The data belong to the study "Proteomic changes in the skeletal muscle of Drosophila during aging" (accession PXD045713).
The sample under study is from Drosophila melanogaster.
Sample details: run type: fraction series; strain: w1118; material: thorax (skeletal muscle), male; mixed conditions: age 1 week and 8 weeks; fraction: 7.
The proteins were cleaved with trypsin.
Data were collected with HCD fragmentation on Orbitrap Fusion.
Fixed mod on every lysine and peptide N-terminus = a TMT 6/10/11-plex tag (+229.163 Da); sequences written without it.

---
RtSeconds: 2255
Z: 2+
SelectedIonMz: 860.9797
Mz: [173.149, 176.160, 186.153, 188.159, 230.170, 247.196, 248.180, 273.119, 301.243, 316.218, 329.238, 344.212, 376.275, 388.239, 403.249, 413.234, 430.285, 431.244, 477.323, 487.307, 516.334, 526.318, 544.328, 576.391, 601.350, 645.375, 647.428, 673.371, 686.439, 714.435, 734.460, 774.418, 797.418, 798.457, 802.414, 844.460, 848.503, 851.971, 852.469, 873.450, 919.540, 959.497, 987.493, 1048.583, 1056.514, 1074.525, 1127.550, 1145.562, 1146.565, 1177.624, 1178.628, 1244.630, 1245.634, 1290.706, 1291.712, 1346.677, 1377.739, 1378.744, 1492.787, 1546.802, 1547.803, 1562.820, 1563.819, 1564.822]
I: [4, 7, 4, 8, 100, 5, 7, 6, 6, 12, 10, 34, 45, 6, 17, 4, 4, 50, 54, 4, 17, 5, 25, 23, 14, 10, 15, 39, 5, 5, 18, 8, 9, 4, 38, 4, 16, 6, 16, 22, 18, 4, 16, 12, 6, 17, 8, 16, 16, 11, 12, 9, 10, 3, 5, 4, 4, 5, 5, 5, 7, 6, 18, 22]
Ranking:
* NSIEEANSAVTK [high]
Modified residues: only the fixed ones
Calculated monoisotopic mass: 1719.9409 Da
Precursor error: +2.3 ppm
Bond coverage: 11 of 11
Protein match: Head-specific guanylate cyclase (Gycalpha99B, Q07093)
Measured neutral mass: 1719.945 Da
Interpreted peaks: y1 (376.28); y2 (477.32); y3 (576.39); y4 (647.43); y5 (734.46); y6 (848.50); y7 (919.54); y8 (1048.58); y9 (1177.62); y10 (1290.71); y11 (1377.74); b1 (344.21); b2 (431.24); b3 (544.33); b4 (673.37); b5 (802.41); b6 (873.45); b7 (987.49); b8 (1074.53); b9 (1145.56); b10 (1244.63); b2-H2O (413.23); b3-H2O (526.32); b8-H2O (1056.51); b9-H2O (1127.55); a1 (316.22); a2 (403.25); a3 (516.33); a4 (645.38); a5 (774.42); a7 (959.50); precursor-H2O 2+ (851.97); precursor-NH3 2+ (852.47); int ANS (273.12); tag ion (230.17); b9 M+1 (1146.57); y9 M+1 (1178.63); b10 M+1 (1245.63); y10 M+1 (1291.71); y11 M+1 (1378.74)